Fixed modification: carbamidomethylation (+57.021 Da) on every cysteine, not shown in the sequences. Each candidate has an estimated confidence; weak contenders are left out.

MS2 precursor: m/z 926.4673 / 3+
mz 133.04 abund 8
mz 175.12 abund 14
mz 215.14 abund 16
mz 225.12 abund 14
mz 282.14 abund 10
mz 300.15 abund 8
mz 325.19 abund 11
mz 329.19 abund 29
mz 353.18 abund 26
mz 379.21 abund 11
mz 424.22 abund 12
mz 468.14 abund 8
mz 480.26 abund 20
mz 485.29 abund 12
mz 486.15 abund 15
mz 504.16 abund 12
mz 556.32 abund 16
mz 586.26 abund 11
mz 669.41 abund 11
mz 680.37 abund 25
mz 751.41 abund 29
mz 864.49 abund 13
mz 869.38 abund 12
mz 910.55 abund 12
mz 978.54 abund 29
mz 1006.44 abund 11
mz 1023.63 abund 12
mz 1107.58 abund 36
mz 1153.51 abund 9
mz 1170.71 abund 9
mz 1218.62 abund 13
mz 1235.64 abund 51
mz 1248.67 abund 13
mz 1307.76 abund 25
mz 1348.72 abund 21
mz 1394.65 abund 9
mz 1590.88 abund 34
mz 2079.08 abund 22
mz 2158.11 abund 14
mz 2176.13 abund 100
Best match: ELGAACPPNYNPADHFIQLLAGVPGR - very strong, 99%
Mods: only the fixed ones; Formula: C124H189N35O36S; Theoretical neutral mass: 2776.3755 Da; Precursor error: +1.6 ppm; Explained intensity: 57%; Backbone bonds with an ion: 13 of 25; Measured neutral mass: 2776.380 Da
Assigned peaks:
| m/z | ion |
|---|---|
| 175.12 | y1 |
| 329.19 | y3 |
| 485.29 | y5 |
| 556.32 | y6 |
| 669.41 | y7 |
| 910.55 | y9 |
| 1023.63 | y10 |
| 1170.71 | y11 |
| 1307.76 | y12 |
| 1590.88 | y15 |
| 2079.08 | y19 |
| 2176.13 | y20 |
| 300.15 | b3 |
| 2158.11 | y20-H2O |
| 225.12 | b2-H2O |
| 282.14 | b3-H2O |
| 353.18 | b4-H2O |
| 424.22 | b5-H2O |
| 869.38 | b16-NH3^2 |
| 215.14 | a2 |
| 325.19 | int AGVP |
| 586.26 | int PPNYN |
| 133.04 | C(cam) immonium |

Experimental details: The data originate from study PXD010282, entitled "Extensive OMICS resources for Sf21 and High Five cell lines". Species in the dataset: Spodoptera frugiperda and Trichoplusia ni. Conditions of this sample: strain: Sf21; material: cells; extract: tryptic peptides, high pH reversed-phase prefractionated; method: MaxQuant Andromeda peak list, HCD FTMS. Proteolysis was carried out with trypsin. Charge deconvolution was applied to those fragments whose charge was readable.